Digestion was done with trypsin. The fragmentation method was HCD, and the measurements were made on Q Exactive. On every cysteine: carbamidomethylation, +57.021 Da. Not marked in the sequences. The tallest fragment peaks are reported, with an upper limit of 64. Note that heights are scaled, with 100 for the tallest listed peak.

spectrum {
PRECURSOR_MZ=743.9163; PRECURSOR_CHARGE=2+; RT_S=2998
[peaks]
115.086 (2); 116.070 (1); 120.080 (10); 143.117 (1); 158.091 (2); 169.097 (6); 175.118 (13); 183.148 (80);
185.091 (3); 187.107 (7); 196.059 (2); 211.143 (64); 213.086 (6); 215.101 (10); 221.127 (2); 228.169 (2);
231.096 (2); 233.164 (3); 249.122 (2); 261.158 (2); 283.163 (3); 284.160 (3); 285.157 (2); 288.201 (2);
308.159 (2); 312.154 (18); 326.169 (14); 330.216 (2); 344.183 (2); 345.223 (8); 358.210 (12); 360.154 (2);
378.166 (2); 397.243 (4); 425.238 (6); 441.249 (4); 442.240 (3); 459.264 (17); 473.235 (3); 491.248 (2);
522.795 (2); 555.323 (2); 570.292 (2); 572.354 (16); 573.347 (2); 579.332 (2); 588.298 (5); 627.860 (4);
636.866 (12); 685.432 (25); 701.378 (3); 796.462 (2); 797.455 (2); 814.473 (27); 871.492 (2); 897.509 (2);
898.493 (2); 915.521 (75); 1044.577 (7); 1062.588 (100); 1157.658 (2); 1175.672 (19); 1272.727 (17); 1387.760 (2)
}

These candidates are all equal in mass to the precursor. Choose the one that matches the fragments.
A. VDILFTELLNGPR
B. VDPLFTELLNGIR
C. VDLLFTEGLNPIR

Best fit: B
Count the b and y ions that match: 6 for A, 16 for B and 6 for C.

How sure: 99%
Fragment matches:
- y1, 175.118
- y2, 288.201
- y3, 345.223
- y4, 459.264
- y5, 572.354
- y6, 685.432
- y7, 814.473
- y8, 915.521
- y9, 1062.588
- y10, 1175.672
- y11, 1272.727
- y11²⁺, 636.866
- y12, 1387.760
- b2, 215.101
- b3, 312.154
- b4, 425.238
- y1-NH3, 158.091
- y4-NH3, 442.240
- y5-NH3, 555.323
- y7-H2O, 796.462
- y7-NH3, 797.455
- y8-H2O, 897.509
- y8-NH3, 898.493
- y9-H2O, 1044.577
- y9-H2O²⁺, 522.795
- y10-H2O, 1157.658
- y10-H2O²⁺, 579.332
- y11-H2O²⁺, 627.860
- a2, 187.107
- a3, 284.160
- a4, 397.243
- int PL-CO, 183.148
- int DP-CO, 185.091
- int PL, 211.143
- int DP, 213.086
- int FT-CO, 221.127
- int TE, 231.096
- int LF-CO, 233.164
- int FT, 249.122
- int LF, 261.158
- int DPL, 326.169
- int TEL, 344.183
- int PLF, 358.210
- int FTE-H2O, 360.154
- int FTE, 378.166
- int DPLF, 473.235
- int LFTE, 491.248
- int PLFTE, 588.298
- int PLFTEL, 701.378
- imm(F), 120.080